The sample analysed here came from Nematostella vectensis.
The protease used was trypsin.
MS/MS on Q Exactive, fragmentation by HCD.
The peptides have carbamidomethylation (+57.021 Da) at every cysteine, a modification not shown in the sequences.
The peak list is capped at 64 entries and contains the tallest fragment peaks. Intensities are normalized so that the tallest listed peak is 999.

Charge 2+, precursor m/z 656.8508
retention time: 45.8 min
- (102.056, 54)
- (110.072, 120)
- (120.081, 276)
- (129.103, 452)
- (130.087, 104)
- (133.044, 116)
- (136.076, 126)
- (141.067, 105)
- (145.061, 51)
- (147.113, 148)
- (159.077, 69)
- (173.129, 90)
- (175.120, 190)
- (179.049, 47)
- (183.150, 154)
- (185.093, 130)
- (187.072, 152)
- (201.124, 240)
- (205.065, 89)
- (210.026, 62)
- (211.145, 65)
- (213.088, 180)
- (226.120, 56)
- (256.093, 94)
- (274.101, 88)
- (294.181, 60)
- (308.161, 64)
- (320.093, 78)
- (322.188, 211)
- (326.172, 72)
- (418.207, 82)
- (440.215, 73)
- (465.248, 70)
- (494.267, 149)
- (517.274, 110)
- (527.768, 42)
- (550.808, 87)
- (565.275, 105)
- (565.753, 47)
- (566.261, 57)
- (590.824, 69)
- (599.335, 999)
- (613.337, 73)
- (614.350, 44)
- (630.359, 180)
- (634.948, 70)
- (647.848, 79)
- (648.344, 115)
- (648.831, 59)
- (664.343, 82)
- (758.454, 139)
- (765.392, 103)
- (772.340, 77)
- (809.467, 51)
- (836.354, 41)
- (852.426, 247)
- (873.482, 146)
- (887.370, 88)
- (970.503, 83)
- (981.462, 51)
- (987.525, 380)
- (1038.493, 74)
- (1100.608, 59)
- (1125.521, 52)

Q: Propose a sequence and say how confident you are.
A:
1. DPINDKLVNER (prob. 99%)

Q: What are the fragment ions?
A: 102.056 -> imm E | 175.120 -> y1 | 183.150 -> int(PI-28) | 185.093 -> a2 | 211.145 -> int(PI) | 213.088 -> b2 | 308.161 -> b3-18 | 326.172 -> b3 | 418.207 -> y3 | 440.215 -> b4 | 494.267 -> y8^2 | 517.274 -> y4 | 550.808 -> y9^2 | 590.824 -> y10-17^2 | 599.335 -> y10^2 | 613.337 -> y5-17 | 630.359 -> y5 | 647.848 -> p-18^2 | 648.344 -> p-18^2 isotope | 758.454 -> y6 | 873.482 -> y7 | 970.503 -> y8-17 | 987.525 -> y8 | 1100.608 -> y9
Further peaks fit a co-eluting peptide: ADSGESTVQDFR, charge 2, m/z 656.30; its peaks: 187.072 -> b2 | 322.188 -> y2 | 565.275 -> y4 | 664.343 -> y5 | 765.392 -> y6 | 852.426 -> y7 | 981.462 -> y8 | 1038.493 -> y9 | 1125.521 -> y10